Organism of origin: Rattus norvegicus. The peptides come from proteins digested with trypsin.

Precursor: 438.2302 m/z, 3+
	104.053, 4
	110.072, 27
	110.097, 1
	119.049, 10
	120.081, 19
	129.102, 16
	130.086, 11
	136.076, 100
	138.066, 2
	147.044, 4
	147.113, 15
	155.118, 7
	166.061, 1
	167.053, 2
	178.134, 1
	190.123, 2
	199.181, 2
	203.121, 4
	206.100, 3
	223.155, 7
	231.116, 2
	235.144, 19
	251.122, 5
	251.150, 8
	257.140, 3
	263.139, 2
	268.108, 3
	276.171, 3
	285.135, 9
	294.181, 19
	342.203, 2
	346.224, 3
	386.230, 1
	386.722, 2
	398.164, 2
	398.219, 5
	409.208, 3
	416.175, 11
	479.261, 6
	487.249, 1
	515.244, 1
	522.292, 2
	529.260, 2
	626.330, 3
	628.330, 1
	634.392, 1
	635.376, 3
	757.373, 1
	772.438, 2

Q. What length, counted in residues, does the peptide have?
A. Residues: 10.

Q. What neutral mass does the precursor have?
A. Neutral mass: 1311.669 Da; formula: (m/z − 1.00728) × 3.

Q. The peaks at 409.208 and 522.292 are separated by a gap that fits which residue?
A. The residue matching the gap of 113.084 is leucine or isoleucine (L/I), residue mass 113.084.

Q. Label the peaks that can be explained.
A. 147.11 [y1 +K], 294.18 [y2 +F], 409.21 [y3 +N[Deamidated]], 522.29 [y4 +I], 635.38 [y5 +L], 772.44 [y6 +H], 386.72 [y6 2+], 263.14 [b2 +YV], 129.10 [y1-H2O], 130.09 [y1-NH3], 276.17 [y2-H2O], 235.14 [a2], 203.12 [int(VM-CO)], 223.16 [int(HL-CO)], 231.12 [int(VM)], 251.15 [int(HL)], 257.14 [int(FH-CO)], 285.14 [int(FH)], 342.20 [int(LIN[Deamidated])], 398.22 [int(FHL)], 416.18 [int(MFH)], 479.26 [int(HLIN[Deamidated])], 515.24 [int(VMFH)], 529.26 [int(MFHL)], 104.05 [imm M], 110.07 [imm H], 120.08 [imm F], 136.08 [imm Y]

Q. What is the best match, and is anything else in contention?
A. YVMFHLIN[Deamidated]FK
Estimated confidence: high
Competing matches: none